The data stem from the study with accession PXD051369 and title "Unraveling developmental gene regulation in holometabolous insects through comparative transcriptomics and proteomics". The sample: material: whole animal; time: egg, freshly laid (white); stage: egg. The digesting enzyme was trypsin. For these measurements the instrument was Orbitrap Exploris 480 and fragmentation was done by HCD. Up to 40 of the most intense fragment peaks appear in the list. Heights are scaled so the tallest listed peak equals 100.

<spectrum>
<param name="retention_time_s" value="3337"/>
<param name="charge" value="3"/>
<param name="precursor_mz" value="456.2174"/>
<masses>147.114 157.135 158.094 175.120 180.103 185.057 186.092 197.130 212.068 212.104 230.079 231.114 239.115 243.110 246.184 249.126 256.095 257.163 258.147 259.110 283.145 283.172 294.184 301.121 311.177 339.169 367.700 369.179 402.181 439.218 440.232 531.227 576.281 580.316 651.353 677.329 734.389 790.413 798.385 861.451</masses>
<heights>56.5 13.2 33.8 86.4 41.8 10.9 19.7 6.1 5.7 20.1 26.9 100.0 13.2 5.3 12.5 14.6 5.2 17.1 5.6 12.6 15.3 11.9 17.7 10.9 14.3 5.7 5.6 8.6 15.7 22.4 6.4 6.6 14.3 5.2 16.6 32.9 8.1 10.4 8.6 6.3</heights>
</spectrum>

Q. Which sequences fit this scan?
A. EFDNAITHYEK
Estimated confidence: 0.99
Other contenders: none

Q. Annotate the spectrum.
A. 147.114: y1, 677.329: y5, 439.218: y3, 402.181: THY internal, 249.126: a2, 576.281: y4, 259.110: b2-H2O, 790.413: y6, 531.227: THYE internal, 861.451: y7, 339.169: y5++, 258.147: y2-H2O

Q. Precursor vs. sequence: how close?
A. The calculated m/z comes out at 456.2140, for an error of +7.5 ppm.

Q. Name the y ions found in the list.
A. y1, y3, y4, y5, y6 and y7.